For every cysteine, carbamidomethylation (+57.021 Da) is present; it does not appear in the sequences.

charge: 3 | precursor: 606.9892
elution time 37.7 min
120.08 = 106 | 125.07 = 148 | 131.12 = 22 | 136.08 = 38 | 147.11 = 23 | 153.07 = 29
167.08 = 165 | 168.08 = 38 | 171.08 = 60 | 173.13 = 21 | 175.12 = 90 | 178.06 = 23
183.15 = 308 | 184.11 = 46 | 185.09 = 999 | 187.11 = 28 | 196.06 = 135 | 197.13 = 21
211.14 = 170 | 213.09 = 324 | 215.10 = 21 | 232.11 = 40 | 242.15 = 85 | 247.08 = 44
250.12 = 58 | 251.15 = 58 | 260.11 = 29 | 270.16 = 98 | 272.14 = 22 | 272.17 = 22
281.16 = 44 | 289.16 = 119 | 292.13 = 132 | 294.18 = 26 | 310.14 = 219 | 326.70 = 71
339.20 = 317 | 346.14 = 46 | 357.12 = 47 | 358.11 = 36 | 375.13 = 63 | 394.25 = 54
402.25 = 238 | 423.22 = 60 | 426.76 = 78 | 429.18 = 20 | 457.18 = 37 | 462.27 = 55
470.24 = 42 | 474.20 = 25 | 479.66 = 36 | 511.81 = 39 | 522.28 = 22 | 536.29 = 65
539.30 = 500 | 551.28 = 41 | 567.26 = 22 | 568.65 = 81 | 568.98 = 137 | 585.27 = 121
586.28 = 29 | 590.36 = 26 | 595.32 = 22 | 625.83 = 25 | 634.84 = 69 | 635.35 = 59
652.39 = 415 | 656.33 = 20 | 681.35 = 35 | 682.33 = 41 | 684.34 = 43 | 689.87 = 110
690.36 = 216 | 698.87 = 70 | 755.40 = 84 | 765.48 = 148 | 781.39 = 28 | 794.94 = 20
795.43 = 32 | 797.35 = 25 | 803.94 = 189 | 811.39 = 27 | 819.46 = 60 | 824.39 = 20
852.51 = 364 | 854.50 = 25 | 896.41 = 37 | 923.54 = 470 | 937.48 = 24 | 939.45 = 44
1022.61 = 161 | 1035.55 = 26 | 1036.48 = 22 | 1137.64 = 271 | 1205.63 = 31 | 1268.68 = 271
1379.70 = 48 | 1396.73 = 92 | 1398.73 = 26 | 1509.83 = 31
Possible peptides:
  DPPLQMDVASILHLNR, probability 99%
PTMs: none
Formula: C79H131N23O24S
Monoisotopic mass: 1817.9458 Da
Error: -0.0 ppm
Bonds covered: 15 of 15
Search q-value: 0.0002
Protein: Pappalysin-1 (PAPPA, Q13219)
Precursor neutral mass: 1817.946 Da
Stretches of unproven order: none
Fragment assignments: 175.12 = y1; 183.15 = PL-CO internal; 185.09 = a2; 187.11 = DV-CO internal; 211.14 = PL internal; 213.09 = b2; 215.10 = DV internal; 232.11 = QM-CO internal; 242.15 = LQ internal; 247.08 = MD internal; 251.15 = LH internal; 260.11 = QM internal; 270.16 = y4 2+; 272.14 = y2-NH3; 289.16 = y2; 292.13 = b3-H2O; 310.14 = b3; 326.70 = y5 2+; 339.20 = PLQ internal; 346.14 = MDV internal; 375.13 = QMD internal; 402.25 = y3; 423.22 = b4; 426.76 = y7 2+; 462.27 = y8 2+; 470.24 = PLQM internal; 474.20 = QMDV internal; 511.81 = y9 2+; 522.28 = y4-NH3; 536.29 = y14 3+; 539.30 = y4; 551.28 = b5; 568.65 = y15 3+; 568.98 = y15 3+ isotope; 585.27 = PLQMD internal; 625.83 = y11-H2O 2+; 634.84 = y11 2+; 652.39 = y5; 684.34 = PLQMDV internal; 689.87 = y12-H2O 2+; 690.36 = y12-NH3 2+; 698.87 = y12 2+; 765.48 = y6; 794.94 = y14-H2O 2+; 795.43 = y14-NH3 2+; 797.35 = b7; 803.94 = y14 2+; 852.51 = y7; 896.41 = b8; 923.54 = y8; 1022.61 = y9; 1036.48 = b10-H2O; 1137.64 = y10; 1268.68 = y11; 1379.70 = y12-NH3; 1396.73 = y12; 1509.83 = y13

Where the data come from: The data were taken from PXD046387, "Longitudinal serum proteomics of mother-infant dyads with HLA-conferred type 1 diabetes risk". The sample is from Homo sapiens. Sample conditions: material: serum; clinical group: HLA-conferred type 1 diabetes risk; time: time of delivery. Digested with trypsin. Setup: Q Exactive HF, HCD.